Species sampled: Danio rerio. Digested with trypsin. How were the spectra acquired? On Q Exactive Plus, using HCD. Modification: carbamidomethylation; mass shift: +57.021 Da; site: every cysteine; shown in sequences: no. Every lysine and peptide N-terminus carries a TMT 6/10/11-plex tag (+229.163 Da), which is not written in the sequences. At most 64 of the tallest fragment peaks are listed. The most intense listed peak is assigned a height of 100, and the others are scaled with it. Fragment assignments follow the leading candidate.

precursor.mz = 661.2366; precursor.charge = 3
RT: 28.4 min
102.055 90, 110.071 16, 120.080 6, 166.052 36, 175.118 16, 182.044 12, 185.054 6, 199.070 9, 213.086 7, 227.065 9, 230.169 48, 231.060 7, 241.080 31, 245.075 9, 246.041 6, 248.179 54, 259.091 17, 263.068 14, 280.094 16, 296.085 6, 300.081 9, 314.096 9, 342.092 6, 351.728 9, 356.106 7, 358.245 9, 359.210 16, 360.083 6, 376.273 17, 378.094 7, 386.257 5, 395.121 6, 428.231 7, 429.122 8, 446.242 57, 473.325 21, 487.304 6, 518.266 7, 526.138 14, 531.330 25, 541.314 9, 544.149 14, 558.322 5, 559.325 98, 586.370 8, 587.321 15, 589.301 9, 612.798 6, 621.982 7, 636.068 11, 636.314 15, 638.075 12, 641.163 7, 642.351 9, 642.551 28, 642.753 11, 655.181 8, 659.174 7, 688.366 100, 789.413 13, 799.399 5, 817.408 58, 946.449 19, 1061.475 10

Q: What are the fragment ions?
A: 102.055 (imm E), 166.052 (y1), 227.065 (int. ED-H2O), 230.169 (cleaved tag), 231.060 (int. DD), 241.080 (int. EE-H2O), 245.075 (int. ED), 259.091 (int. EE), 263.068 (y2-NH3), 280.094 (y2), 359.210 (b1), 378.094 (y3-NH3), 395.121 (y3), 428.231 (b2-H2O), 446.242 (b2), 531.330 (a3), 541.314 (b3-H2O), 559.325 (b3), 688.366 (b4), 789.413 (a5), 799.399 (b5-H2O), 817.408 (b5), 946.449 (b6), 1061.475 (b7)

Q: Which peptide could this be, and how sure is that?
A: ESLEEEDDS[Phospho]DEDNM[Oxidation]
Assignment confidence: 99%

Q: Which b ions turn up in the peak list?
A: b1, b2, b3, b4, b5, b6 and b7.

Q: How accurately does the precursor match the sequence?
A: Calculated m/z: 661.2363; error: +0.5 ppm.

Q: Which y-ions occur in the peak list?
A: y1, y2 and y3.